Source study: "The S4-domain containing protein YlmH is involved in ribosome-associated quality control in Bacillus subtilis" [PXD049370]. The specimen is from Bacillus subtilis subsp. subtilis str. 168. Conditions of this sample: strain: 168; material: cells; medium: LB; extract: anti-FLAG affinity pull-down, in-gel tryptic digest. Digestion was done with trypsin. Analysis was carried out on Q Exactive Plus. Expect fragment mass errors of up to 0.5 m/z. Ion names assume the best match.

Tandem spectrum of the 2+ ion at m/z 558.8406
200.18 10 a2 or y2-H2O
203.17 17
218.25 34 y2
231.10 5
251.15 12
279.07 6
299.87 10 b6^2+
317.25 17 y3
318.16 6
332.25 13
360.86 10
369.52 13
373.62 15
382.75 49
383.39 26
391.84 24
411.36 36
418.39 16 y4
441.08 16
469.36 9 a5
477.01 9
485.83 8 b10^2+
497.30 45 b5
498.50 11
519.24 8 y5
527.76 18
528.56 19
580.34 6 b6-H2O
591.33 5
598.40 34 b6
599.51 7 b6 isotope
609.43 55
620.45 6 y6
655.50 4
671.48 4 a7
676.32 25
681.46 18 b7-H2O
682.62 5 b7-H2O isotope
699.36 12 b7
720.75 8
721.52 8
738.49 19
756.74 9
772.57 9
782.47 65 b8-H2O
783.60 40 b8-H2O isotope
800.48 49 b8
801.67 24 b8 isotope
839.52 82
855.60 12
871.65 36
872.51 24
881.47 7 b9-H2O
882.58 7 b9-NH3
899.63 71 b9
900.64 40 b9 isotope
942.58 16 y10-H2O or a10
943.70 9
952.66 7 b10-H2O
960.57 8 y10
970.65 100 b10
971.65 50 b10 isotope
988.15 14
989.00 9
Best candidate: RAVGLTTTVAK, 99%
Share of listed intensity explained: 54%
Bonds covered: 7 of 10
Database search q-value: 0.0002
Protein: Putative TrmH family tRNA/rRNA methyltransferase YacO (yacO, Q06753)
Protein positions: 132-142
Species: Bacillus subtilis
Precursor neutral mass: 1115.667 Da
Order not shown by the fragments: A2-L5